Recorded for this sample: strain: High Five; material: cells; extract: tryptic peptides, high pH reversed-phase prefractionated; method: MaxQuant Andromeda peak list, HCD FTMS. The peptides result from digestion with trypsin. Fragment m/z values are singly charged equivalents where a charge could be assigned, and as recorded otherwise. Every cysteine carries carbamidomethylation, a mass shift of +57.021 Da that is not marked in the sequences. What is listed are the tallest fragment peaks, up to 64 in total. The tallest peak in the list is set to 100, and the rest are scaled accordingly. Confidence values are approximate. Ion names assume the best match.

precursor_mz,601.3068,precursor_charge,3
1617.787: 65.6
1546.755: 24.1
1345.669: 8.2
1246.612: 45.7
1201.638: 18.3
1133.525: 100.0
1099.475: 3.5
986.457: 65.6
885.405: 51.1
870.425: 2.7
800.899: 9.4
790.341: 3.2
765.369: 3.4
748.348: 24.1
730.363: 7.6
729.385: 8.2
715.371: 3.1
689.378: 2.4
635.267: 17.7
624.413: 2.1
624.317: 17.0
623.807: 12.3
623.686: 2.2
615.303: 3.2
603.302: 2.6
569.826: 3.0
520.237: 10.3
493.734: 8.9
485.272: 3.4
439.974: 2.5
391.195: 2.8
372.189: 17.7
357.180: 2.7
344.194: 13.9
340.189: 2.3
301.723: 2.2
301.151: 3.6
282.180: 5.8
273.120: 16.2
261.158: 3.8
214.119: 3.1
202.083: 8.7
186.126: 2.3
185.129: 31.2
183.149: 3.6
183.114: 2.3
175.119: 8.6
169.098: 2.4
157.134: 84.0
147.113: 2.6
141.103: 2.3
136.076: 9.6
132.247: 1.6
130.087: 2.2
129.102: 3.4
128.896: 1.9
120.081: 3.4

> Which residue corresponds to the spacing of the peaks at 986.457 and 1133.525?
With a residue mass of 147.068, phenylalanine (F) matches the gap of 147.068.

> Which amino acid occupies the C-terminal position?
Arginine, symbol R.

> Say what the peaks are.
y1 (175.119), y3 (391.195), y4 (520.237), y5 (635.267), y6 (748.348), y7 (885.405), y8 (986.457), y8^2 (493.734), y9 (1133.525), y10 (1246.612), y10^2 (623.807), y11 (1345.669), y12^2 (730.363), y13 (1546.755), y14 (1617.787), b2 (185.129), y13-17^2 (765.369), a2 (157.134), int SN (202.083), int NV (214.119), int LF (261.158), int ASN (273.120), int SNV (301.151), int ASNV (372.189), imm F (120.081)

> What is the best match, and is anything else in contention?
AIASNVLFTHLDESER (confident)

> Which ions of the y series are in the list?
y1, y3, y4, y5, y6, y7, y8, y9, y10, y11, y12, y13 and y14.